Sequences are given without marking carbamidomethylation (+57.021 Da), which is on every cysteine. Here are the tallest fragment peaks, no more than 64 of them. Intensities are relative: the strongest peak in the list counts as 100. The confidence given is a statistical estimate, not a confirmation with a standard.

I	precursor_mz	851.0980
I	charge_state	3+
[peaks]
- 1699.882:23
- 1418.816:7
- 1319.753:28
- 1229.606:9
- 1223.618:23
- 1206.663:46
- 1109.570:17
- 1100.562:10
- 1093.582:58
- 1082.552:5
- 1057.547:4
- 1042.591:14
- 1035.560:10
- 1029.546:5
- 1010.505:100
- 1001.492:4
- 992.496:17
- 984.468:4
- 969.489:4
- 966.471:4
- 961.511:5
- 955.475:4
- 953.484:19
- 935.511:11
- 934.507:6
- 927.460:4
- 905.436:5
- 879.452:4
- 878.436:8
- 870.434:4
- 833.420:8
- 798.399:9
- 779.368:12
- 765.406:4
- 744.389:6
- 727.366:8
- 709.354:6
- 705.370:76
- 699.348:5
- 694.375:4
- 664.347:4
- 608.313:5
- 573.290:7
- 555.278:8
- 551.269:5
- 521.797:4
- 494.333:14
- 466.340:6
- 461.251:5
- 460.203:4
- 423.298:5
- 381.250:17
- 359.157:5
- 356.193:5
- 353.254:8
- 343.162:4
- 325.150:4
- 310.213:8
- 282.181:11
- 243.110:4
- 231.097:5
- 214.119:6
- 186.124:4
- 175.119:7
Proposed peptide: TEQTLK[Carbamyl]AEGVEVNVGTFPFAASGR
Posterior probability: 90%
Modifications: carbamylation on K6 | Chemical formula: C111H175N31O38 | Calculated monoisotopic mass: 2550.2714 Da | Error: +0.3 ppm | Protein: Dihydrolipoyl dehydrogenase (lpdG, Q9I3D1) | Location: 369-392 | Taxon: Pseudomonas aeruginosa
Fragment ions:
y(1): 175.12
VN-CO internal: 186.12
VN internal: 214.12
b(2): 231.10
EVN-H2O internal: 325.15
EVN internal: 343.16
b(3): 359.16
b(4): 460.20
y(5): 461.25
b(5)-H2O: 555.28
b(5): 573.29
y(6): 608.31
y(7): 705.37
b(6)-NH3: 727.37
b(6): 744.39
b(7)-NH3: 798.40
y(9): 953.48
b(9)-NH3: 984.47
y(10)-H2O: 992.50
b(9): 1001.49
y(10): 1010.51
b(10)-H2O: 1082.55
b(10): 1100.56
y(11): 1109.57
y(12): 1223.62
b(11): 1229.61

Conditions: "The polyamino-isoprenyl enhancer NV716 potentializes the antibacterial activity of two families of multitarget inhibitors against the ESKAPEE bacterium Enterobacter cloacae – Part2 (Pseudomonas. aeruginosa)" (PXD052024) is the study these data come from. Taxon: Pseudomonas aeruginosa BWHPSA046. Conditions of this sample: strain: PAO1; material: total cell lysate; extract: streptavidin enrichment of desthiobiotin-clicked proteins. Peptides were produced with trypsin as the protease. Measured on Q Exactive Plus. Multiply charged fragments may be listed at their singly charged m/z, since the data were charge-deconvoluted.